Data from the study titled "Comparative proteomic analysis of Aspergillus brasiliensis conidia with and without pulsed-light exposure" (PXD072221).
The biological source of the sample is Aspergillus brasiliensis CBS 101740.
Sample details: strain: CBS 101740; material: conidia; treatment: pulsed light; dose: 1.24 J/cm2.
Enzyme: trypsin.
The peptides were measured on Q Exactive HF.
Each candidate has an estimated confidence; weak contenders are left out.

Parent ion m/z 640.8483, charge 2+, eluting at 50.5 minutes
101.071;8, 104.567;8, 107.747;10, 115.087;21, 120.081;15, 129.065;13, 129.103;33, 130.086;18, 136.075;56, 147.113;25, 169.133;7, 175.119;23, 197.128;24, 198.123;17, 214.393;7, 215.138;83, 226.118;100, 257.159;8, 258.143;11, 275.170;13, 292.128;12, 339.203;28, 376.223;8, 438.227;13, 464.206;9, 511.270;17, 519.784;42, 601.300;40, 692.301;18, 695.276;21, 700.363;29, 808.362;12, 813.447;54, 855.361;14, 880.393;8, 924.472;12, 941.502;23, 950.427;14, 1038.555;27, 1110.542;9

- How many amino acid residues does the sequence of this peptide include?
  10 residues.

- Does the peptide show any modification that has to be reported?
  No.

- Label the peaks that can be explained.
  - y1 +K, 147.113
- y2 +Q, 275.170
- y3 +Y, 438.227
- y4 +Y, 601.300
- y5 +V, 700.363
- y6 +I, 813.447
- y7 +Q, 941.502
- y8 +P, 1038.555
- y8^2, 519.784
- y1-H2O, 129.103
- y1-NH3, 130.086
- y2-H2O, 257.159
- y2-NH3, 258.143
- y7-NH3, 924.472
- y8-NH3^2, 511.270
- a2, 215.138
- int. PQ-CO, 198.123
- int. PQ, 226.118
- int. YQ, 292.128
- int. IPQ, 339.203
- int. IVY, 376.223
- imm(Q), 101.071
- imm(Y), 136.075

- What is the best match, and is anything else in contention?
  EIPQIVYYQK
Match probability: 99%
Further peaks fit a co-eluting peptide: TRDATM[+15.9949]YLAALC[+57.0215]ASSDR (3+, m/z 639.96): y1 175.119, y4 464.206, b6 692.301, y6 695.276, y7 808.362, b7 855.361, y9 950.427